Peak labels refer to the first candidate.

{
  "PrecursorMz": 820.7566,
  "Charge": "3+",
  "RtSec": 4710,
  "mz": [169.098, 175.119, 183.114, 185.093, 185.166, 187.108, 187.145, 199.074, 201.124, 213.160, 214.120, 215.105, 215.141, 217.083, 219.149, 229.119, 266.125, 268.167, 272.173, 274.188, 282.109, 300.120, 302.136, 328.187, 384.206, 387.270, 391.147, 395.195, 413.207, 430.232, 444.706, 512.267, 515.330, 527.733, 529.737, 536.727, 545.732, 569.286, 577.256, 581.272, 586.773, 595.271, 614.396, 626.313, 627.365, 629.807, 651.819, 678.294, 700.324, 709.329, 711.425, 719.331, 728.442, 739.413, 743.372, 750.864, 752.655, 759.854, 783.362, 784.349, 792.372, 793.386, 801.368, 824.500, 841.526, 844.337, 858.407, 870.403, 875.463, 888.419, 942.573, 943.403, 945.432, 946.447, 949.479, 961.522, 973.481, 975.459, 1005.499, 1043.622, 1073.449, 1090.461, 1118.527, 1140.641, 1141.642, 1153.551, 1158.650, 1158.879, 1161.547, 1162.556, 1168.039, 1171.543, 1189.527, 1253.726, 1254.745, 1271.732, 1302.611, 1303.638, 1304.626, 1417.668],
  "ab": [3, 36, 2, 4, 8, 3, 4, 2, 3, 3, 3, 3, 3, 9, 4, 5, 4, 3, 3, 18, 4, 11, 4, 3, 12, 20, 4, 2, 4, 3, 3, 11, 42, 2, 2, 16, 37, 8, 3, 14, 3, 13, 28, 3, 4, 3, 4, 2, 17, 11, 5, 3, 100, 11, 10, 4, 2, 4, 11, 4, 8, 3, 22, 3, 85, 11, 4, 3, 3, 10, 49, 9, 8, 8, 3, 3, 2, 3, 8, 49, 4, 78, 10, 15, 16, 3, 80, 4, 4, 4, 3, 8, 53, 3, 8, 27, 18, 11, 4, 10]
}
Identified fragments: 175.119 = y1, 274.188 = y2, 387.270 = y3, 515.330 = y4, 614.396 = y5, 728.442 = y6, 841.526 = y7, 942.573 = y8, 1043.622 = y9, 1158.650 = y10, 1271.732 = y11, 384.206 = b3, 512.267 = b4, 569.286 = b5, 700.324 = b6, 801.368 = b7, 888.419 = b8, 444.706 = b8++, 1090.461 = b10, 545.732 = b10++, 1189.527 = b11, 595.271 = b11++, 1302.611 = b12, 651.819 = b12++, 1417.668 = b13, 709.329 = b13++, 759.854 = b14++, 973.481 = b18++, 711.425 = y6-NH3, 824.500 = y7-NH3, 1140.641 = y10-H2O, 1141.642 = y10-NH3, 1253.726 = y11-H2O, 627.365 = y11-H2O++, 783.362 = b7-H2O, 784.349 = b7-NH3, 870.403 = b8-H2O, 1073.449 = b10-NH3, 536.727 = b10-H2O++, 1171.543 = b11-H2O, 858.407 = b16-NH3++, 219.149 = a2, 185.166 = internal-VL-CO, 187.108 = internal-DV-CO, 187.145 = internal-TL-CO, 199.074 = internal-DT-H2O, 201.124 = internal-LD-CO, 213.160 = internal-VL, 214.120 = internal-NV, 215.105 = internal-DV, 215.141 = internal-TL, 217.083 = internal-DT, 229.119 = internal-LD, 266.125 = internal-HQ, 302.136 = internal-SDV, 328.187 = internal-DVL, 391.147 = internal-TSSD, 430.232 = internal-TTLN
Peptide call: FVHQGMTSSDVLDTTLNVQLVR
Certainty: very strong
Modifications: none
Backbone bonds with an ion: 18 of 21
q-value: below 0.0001
Species: Paracoccus denitrificans
Observed mass: 2459.248 Da
Residues whose order the peaks leave open: F1-H3, S9-D10

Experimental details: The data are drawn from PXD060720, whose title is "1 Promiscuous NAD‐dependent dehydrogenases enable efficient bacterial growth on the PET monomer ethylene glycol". The material is from Paracoccus denitrificans SD1. The study asks which enzymes let Paracoccus denitrificans grow on the PET monomer ethylene glycol. Label-free whole-cell proteomics compared cells grown on ethylene glycol with cells grown on glyoxylate, and also profiled laboratory-evolved strains grown on ethylene glycol. The sample: material: cells. Digestion was done with trypsin. The instrument was Orbitrap Exploris 480, and the fragmentation method was HCD.